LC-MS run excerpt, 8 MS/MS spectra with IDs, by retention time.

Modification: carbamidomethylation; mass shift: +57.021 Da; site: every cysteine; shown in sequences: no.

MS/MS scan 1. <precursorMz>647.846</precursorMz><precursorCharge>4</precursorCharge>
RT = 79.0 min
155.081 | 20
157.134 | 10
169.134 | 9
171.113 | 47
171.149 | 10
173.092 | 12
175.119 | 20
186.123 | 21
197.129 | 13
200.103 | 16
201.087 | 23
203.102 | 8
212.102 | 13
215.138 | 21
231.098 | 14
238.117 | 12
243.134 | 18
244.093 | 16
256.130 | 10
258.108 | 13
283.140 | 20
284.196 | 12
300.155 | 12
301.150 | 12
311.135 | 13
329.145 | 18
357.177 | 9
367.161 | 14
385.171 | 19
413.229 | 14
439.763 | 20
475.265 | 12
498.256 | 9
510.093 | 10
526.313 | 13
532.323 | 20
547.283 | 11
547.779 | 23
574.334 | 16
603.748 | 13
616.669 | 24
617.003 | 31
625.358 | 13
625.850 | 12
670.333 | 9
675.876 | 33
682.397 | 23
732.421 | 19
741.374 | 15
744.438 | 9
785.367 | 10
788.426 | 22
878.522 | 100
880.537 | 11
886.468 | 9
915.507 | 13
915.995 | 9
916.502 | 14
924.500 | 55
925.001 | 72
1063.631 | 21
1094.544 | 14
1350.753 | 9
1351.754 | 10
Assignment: VAIEGAAEPGTEITADGKPVGVLHTR, 0.90
Calculated mass: 2587.3606 Da
Peak assignments: 878.522 is y8, 925.001 is y18++ iso1, 924.500 is y18++, 171.113 is b2, 675.876 is y13++, 617.003 is y18+++ iso1, 616.669 is y18+++, 201.087 is int AE, 682.397 is y6, 788.426 is y15-NH3++, 215.138 is int IT, 186.123 is int GK, 1063.631 is y10, 175.119 is y1, 532.323 is y10++, 439.763 is y8++, 155.081 is int PG, 385.171 is int EPGT, 732.421 is y14++, 243.134 is int IE, 329.145 is int EGAA, 200.103 is int GAA, 244.093 is int ADG, 741.374 is b8, 231.098 is int TE, 413.229 is y3, 916.502 is y18-NH3++ iso1, 915.507 is y18-H2O++, 526.313 is y4, 258.108 is int EGA, 625.358 is y12++, 197.129 is int PV, 300.155 is int IEG, 173.092 is int TA, 284.196 is b3, 238.117 is int PGT-H2O, 301.150 is int DGK, 1351.754 is y13 iso1, 256.130 is int PGT, 915.995 is y18-NH3++, 498.256 is int PGTEI, 169.134 is int PV-CO, 1350.753 is y13, 203.102 is int TE-CO

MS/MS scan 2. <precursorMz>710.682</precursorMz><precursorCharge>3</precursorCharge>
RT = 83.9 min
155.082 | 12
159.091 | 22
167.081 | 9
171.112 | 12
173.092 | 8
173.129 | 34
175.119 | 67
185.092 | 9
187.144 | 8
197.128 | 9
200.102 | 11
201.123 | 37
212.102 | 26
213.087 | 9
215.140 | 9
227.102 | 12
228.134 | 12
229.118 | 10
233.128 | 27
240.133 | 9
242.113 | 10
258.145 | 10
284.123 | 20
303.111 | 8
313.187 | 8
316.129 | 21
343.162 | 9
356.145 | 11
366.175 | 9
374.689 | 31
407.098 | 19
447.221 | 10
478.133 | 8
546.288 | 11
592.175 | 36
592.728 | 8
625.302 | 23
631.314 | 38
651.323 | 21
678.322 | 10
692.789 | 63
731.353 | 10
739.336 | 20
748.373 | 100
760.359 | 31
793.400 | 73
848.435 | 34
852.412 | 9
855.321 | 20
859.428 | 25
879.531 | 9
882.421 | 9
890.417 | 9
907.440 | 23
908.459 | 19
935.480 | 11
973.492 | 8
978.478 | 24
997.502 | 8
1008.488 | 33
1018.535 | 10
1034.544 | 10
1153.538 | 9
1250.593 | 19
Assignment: AAGIEVQPDPGSPYPNGSFAR, 0.90
Calculated mass: 2129.0178 Da
Peak assignments: 748.373 is y7, 175.119 is y1, 1008.488 is y9, 374.689 is y7++, 978.478 is b10, 625.302 is y12++, 651.323 is y6, 200.102 is b3, 447.221 is y8-H2O++, 242.113 is int PGS, 366.175 is y7-NH3++, 313.187 is b4

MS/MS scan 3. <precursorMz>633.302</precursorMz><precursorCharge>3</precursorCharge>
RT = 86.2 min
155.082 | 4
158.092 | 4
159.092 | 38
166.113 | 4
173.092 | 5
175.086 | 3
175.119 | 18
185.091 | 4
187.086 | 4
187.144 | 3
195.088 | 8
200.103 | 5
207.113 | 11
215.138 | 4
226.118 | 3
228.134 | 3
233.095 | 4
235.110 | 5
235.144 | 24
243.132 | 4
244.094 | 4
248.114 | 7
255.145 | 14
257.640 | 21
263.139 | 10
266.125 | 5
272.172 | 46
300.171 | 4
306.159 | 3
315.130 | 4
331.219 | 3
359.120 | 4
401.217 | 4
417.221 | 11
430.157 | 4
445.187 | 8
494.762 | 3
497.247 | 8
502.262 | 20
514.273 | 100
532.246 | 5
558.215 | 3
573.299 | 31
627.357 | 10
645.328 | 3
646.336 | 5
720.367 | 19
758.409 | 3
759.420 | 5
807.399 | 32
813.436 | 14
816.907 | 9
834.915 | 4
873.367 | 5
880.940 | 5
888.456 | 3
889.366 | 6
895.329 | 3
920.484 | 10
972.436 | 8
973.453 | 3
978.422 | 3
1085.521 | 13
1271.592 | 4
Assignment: YVAQDDQSALSFATEPR, 0.99
Calculated mass: 1896.8854 Da
Peak assignments: 272.172 is y2, 807.399 is y7, 573.299 is y5, 235.144 is a2, 502.262 is y4, 720.367 is y6, 175.119 is y1, 255.145 is y2-NH3, 263.139 is b2, 920.484 is y8, 889.366 is b8-H2O, 430.157 is int AQDD, 158.092 is y1-NH3, 315.130 is int AQD, 359.120 is int QDD, 401.217 is y3, 978.422 is b9
Likely co-fragmented peptide: TANNGGKDDVLWIPGANR (3+), giving 173.092 is b2, 417.221 is y4, 514.273 is y5, 627.357 is y6, 813.436 is y7, 873.367 is b9, 972.436 is b10, 1085.521 is b11, 1271.592 is b12

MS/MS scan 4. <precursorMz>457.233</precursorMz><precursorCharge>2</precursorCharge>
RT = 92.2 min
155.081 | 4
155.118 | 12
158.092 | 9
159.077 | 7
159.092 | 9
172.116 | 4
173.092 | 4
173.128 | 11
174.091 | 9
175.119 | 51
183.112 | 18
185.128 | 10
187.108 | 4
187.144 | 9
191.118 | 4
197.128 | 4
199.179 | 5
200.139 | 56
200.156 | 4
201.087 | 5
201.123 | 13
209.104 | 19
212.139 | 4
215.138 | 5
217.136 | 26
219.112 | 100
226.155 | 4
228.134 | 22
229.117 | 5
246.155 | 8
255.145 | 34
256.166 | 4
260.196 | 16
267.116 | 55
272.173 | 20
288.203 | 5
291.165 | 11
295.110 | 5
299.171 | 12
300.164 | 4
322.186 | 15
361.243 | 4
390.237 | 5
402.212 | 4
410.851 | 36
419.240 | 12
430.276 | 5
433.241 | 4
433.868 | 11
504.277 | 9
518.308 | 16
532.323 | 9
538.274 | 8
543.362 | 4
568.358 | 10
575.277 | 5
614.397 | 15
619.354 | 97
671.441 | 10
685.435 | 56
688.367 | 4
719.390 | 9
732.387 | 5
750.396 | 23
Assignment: YMSLFPR, 0.99
Calculated mass: 912.4528 Da
Peak assignments: 619.354 is y5, 267.116 is a2, 175.119 is y1, 255.145 is y2-NH3, 750.396 is y6, 272.173 is y2, 419.240 is y3, 532.323 is y4, 158.092 is y1-NH3, 732.387 is y6-H2O, 295.110 is b2, 402.212 is y3-NH3

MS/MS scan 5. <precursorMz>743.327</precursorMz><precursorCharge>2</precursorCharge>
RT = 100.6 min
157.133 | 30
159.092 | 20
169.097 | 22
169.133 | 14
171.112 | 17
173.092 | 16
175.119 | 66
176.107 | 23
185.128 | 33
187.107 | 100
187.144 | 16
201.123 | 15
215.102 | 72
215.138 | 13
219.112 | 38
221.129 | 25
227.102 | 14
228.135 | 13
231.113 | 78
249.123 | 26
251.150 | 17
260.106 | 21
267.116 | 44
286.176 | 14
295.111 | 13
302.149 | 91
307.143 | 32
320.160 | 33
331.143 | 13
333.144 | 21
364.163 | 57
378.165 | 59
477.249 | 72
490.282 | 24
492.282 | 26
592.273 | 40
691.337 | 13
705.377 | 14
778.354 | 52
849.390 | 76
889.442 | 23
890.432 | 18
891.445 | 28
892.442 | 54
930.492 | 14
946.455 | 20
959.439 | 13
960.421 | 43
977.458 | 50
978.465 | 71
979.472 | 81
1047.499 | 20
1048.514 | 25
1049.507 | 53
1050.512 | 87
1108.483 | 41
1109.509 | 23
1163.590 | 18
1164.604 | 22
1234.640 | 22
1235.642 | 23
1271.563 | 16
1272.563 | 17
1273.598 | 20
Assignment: DVYMQAWDLGCK, 0.99
Calculated mass: 1484.6428 Da
Peak assignments: 187.107 is a2, 849.390 is y7, 215.102 is b2, 477.249 is y4, 378.165 is b3, 364.163 is y3, 778.354 is y6, 960.421 is y8-NH3, 1108.483 is y9, 592.273 is y5, 307.143 is y2, 159.092 is Imm-W, 1272.563 is y10 iso1, 1271.563 is y10, 331.143 is int MQA, 959.439 is y8-H2O

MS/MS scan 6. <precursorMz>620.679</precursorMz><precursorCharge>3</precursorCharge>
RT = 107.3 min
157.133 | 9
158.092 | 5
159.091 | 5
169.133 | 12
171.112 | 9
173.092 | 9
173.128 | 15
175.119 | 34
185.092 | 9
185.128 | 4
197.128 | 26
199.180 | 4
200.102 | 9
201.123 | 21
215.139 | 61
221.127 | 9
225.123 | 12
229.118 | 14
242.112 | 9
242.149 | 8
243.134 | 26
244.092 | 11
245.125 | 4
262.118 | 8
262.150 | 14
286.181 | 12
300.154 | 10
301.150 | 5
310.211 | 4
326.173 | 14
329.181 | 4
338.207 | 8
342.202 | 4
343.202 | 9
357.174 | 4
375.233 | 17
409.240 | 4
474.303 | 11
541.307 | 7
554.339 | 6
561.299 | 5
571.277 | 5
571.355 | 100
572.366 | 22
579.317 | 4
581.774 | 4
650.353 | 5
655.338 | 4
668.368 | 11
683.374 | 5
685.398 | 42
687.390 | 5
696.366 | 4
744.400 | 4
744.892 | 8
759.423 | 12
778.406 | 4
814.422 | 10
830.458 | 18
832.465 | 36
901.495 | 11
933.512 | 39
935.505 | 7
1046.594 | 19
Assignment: EIIGTTAQLTFNPVISR, 0.99
Calculated mass: 1859.0153 Da
Peak assignments: 571.355 is y5, 215.139 is a2, 685.398 is y6, 933.512 is y8, 832.465 is y7, 175.119 is y1, 197.128 is int PV, 243.134 is b2, 201.123 is int IS, 1046.594 is y9, 375.233 is y3, 173.128 is int IS-CO, 262.150 is y2, 286.181 is y5++, 225.123 is b2-H2O, 169.133 is int PV-CO, 474.303 is y4, 814.422 is b8, 200.102 is int AQ, 173.092 is int TA, 171.112 is int IG, 343.202 is y6++, 242.149 is int QL, 262.118 is int FN, 338.207 is b3-H2O, 301.150 is int TAQ, 158.092 is y1-NH3, 579.317 is y10-NH3++, 310.211 is int PVI, 245.125 is y2-NH3, 744.400 is y14-NH3++

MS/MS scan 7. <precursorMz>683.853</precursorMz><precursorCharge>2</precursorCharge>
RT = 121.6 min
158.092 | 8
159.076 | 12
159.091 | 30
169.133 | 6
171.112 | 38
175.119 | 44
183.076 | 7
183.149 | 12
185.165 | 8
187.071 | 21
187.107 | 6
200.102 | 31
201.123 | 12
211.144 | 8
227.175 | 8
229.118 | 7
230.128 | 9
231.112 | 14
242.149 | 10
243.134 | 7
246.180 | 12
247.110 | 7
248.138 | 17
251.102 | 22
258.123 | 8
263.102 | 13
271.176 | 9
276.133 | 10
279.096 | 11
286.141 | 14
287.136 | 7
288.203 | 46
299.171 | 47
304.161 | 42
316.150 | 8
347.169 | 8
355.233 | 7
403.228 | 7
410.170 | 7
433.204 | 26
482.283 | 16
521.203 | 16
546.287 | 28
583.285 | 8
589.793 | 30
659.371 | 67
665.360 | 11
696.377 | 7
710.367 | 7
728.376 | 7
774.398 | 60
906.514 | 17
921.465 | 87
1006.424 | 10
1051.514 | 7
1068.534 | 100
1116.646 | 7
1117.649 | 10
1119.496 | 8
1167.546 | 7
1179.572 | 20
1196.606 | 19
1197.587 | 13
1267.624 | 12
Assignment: VAQFFDLLEER, 0.99
Calculated mass: 1365.6929 Da
Peak assignments: 1068.534 is y8, 921.465 is y7, 659.371 is y5, 774.398 is y6, 299.171 is b3, 175.119 is y1, 304.161 is y2, 171.112 is b2, 200.102 is int AQ, 589.793 is y9-H2O++, 546.287 is y4, 433.204 is y3, 1179.572 is y9-NH3, 248.138 is int QF-CO, 263.102 is int FD, 201.123 is int DL-CO, 1267.624 is y10, 276.133 is int QF, 271.176 is a3, 158.092 is y1-NH3, 227.175 is int LL, 347.169 is int AQF, 229.118 is int DL, 410.170 is int FFD, 1051.514 is y8-NH3, 243.134 is int LE, 287.136 is y2-NH3

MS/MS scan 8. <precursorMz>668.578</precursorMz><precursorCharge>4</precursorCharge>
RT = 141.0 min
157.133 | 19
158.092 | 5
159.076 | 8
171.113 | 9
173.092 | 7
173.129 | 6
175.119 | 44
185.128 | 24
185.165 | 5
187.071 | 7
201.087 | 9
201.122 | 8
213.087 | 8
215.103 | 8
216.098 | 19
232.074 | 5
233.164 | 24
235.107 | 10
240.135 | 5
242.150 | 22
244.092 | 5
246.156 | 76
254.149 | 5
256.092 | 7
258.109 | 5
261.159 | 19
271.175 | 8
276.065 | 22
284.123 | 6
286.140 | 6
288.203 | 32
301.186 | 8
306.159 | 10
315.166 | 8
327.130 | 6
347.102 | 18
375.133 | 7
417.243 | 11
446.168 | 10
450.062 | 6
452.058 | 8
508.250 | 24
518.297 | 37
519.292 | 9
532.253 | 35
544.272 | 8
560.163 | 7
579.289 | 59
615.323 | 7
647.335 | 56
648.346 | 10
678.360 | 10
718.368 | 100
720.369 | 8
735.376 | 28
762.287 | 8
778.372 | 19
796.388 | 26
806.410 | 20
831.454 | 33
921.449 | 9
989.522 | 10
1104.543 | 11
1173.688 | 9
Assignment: LFETAYALACDVAAADGTLAETELR, 0.90
Calculated mass: 2670.2847 Da
Peak assignments: 718.368 is y6, 579.289 is y11-H2O++, 647.335 is y5, 175.119 is y1, 518.297 is y4, 831.454 is y7, 288.203 is y2, 796.388 is b7, 185.128 is int AL, 233.164 is a2, 276.065 is int CD, 242.150 is int VAA, 778.372 is b7-H2O, 157.133 is int AL-CO, 261.159 is b2, 347.102 is int ACD, 417.243 is y3, 1104.543 is y10, 989.522 is y9, 235.107 is int AY, 446.168 is int ACDV, 201.087 is int AE, 171.113 is int VA, 544.272 is b5-H2O, 215.103 is int DV, 271.175 is y2-NH3, 315.166 is y5-H2O++, 159.076 is int GT, 187.071 is int AD, 375.133 is int CDV, 173.092 is int TA, 286.140 is int DVA, 244.092 is int ADG, 232.074 is int AC, 258.109 is int AAD, 158.092 is y1-NH3

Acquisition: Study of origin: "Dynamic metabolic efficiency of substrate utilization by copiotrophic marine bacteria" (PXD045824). Species in the dataset: Alteromonas macleodii and Ruegeria pomeroyi DSS-3. Recorded for this sample: strain: DSS-3; material: cells; medium: acetate. Proteins were digested with trypsin. Measurements were performed with Orbitrap Fusion as the instrument.